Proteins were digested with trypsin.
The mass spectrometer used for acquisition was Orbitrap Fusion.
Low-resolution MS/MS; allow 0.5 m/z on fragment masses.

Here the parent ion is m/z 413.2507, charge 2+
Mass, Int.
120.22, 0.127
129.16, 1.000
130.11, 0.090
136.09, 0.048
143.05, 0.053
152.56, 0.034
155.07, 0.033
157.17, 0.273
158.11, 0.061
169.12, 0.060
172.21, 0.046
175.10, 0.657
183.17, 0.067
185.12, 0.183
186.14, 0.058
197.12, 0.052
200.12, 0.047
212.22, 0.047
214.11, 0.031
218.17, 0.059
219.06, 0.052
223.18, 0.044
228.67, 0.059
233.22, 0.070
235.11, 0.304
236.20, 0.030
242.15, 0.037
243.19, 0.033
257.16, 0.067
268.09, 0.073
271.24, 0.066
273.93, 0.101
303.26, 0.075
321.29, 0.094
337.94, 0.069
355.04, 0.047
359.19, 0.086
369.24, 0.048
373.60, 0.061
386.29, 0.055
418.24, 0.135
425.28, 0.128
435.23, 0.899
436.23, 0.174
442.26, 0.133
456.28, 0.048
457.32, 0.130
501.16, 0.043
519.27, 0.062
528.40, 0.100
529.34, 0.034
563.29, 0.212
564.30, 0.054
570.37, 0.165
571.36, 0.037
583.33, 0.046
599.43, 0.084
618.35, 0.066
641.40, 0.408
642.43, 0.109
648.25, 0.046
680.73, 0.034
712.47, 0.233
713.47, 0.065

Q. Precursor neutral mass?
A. A neutral mass of 824.487 Da follows from (m/z − 1.00728) × 2.

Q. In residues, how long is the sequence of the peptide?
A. A total of 9 residues.

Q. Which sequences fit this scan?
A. IAAGAPAVR 99%

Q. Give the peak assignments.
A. y_1 at 175.10, y_7 at 641.40, a_2 at 157.17, y_8 at 712.47, b_2 at 185.12, y_6 at 570.37, y_4 at 442.26, y_4-17 at 425.28, y_7 13C at 642.43, y_7^2+ at 321.29, y_8 13C at 713.47, y_6 13C at 571.36

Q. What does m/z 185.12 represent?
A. That's b_2 at m/z 185.12, in other words the first 2 residues (IA), charge 1+.

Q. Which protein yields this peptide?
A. Phosphoenolpyruvate-protein phosphotransferase (MSMEI_0086, I7FCF3), residues 138 to 146; it is shared, with other genes numbering 1.

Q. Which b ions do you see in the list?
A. b2.